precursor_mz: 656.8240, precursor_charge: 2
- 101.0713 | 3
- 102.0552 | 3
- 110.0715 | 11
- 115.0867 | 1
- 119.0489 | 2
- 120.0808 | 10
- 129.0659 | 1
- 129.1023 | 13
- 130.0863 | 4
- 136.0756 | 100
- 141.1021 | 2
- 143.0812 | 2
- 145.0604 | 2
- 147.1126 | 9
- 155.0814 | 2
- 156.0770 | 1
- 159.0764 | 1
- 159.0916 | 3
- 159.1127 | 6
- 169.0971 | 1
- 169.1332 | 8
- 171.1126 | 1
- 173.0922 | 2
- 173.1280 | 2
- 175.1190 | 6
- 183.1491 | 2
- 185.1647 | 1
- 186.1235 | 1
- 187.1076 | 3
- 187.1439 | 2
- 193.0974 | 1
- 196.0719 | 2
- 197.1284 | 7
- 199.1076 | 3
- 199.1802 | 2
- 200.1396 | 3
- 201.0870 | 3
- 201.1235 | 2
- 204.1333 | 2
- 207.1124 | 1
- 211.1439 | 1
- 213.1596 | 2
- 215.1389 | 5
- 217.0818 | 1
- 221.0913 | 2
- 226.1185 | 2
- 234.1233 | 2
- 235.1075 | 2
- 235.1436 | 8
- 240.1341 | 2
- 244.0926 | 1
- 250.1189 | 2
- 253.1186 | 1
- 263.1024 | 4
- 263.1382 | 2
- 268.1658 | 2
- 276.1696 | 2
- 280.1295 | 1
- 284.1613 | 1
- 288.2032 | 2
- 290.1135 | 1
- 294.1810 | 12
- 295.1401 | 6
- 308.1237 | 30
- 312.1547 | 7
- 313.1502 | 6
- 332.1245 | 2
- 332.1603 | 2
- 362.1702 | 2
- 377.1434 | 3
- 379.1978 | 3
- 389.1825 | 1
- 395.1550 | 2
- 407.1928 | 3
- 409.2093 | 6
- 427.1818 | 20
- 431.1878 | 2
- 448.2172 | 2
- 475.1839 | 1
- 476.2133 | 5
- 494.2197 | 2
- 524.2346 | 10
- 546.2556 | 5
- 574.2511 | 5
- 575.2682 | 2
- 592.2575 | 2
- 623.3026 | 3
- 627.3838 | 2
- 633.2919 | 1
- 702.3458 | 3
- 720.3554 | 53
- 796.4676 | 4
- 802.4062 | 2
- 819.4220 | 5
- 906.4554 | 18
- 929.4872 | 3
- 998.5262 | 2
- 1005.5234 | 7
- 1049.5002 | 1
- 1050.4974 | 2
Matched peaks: 147.1126 y1 +K; 294.1810 y2 +F; 409.2093 y3 +D; 524.2346 y4 +D; 623.3026 y5 +V; 720.3554 y6 +P; 819.4220 y7 +V; 906.4554 y8 +S; 1005.5234 y9 +V; 145.0604 b2 +SG; 308.1237 b3 +Y; 407.1928 b4 +V; 494.2197 b5 +S; 129.1023 y1-H2O; 130.0863 y1-NH3; 276.1696 y2-H2O; 702.3458 y6-H2O; 290.1135 b3-H2O; 389.1825 b4-H2O; 476.2133 b5-H2O; 280.1295 a3; 379.1978 a4; 159.1127 VS-CO internal; 169.0971 VS-H2O internal; 169.1332 VP-CO internal; 187.1076 VS internal; 193.0974 GY-CO internal; 197.1284 VP internal; 221.0913 GY internal; 235.1075 DF-CO internal; 235.1436 YV-CO internal; 263.1024 DF internal; 263.1382 YV internal; 284.1613 SVP internal; 312.1547 PVD internal; 427.1818 PVDD internal; 574.2511 PVDDF internal; 120.0808 immonium F; 136.0756 immonium Y
Candidates, best first:
1. SGYVSVPVDDFK (99%)
Mods: none | Molecular formula: C60H89N13O20 | Calculated monoisotopic mass: 1311.6347 Da | Intensity explained: 73% | Backbone bonds with an ion: 10 of 11 | Protein match: Glucosidase II subunit alpha (GCS2alpha, Q7KMM4) | Species: Drosophila melanogaster | Residues whose order the peaks leave open: S1-G2

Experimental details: Species of origin: Drosophila melanogaster. Digestion of the proteins employed trypsin. The mass spectrometer used was Q Exactive, with HCD as the fragmentation method.